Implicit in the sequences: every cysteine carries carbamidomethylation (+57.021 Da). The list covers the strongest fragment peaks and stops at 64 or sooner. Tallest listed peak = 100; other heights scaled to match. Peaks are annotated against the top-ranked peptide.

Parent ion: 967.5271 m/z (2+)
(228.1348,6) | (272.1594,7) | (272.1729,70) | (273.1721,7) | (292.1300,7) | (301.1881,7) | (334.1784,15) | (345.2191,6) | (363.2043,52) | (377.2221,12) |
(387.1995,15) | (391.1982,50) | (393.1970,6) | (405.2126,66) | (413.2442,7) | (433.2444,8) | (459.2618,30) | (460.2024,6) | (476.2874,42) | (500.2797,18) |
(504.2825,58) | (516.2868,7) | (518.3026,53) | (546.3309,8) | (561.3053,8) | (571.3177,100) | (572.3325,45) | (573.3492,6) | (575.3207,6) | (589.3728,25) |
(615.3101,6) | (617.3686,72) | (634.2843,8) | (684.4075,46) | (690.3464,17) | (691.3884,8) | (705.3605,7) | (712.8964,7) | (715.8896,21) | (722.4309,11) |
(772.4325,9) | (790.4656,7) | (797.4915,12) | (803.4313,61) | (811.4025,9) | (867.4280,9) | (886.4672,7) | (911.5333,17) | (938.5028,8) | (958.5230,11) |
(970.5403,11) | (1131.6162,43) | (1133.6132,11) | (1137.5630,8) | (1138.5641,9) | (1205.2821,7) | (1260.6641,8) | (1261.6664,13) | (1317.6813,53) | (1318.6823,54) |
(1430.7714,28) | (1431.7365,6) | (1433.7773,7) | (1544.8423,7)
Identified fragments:
y2 +PR: 272.17
y3 +D: 387.20
y4 +L: 500.28
y5 +A: 571.32
y6 +I: 684.41
y7 +L: 797.49
y8 +N: 911.53
y10 +YG: 1131.62
y11 +E: 1260.66
y12 +G: 1317.68
y13 +L: 1430.77
y13^2: 715.89
y14^2 +I: 772.43
b3 +VAG: 228.13
b4 +Y: 391.20
b5 +I: 504.28
b6 +L: 617.37
b8 +GE: 803.43
b11 +YGN: 1137.56
a4: 363.20
a5: 476.29
a6: 589.37
prec-H2O^2: 958.52
internal-AGY: 292.13
internal-GYI: 334.18
internal-AGYI: 405.21
b11 M+1: 1138.56
y12 M+1: 1318.68
Candidates, best first:
1) VAGYILGEYGNLIALDPR [99%]
Modified residues: none
Elemental formula: C89H140N22O26
Calculated monoisotopic mass: 1933.0309 Da
Precursor error: +4.5 ppm
Explained intensity: 71%
Cleavages seen: 13 of 17
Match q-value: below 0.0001
Stretches of unproven order: V1-G3, Y9-G10, P17-R18

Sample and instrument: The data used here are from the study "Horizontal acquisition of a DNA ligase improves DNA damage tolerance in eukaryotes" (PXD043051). Source organism: Adineta vaga. Experimental condition: material: whole animal soluble protein extract. enzyme=trypsin. Analysis was carried out on timsTOF Pro.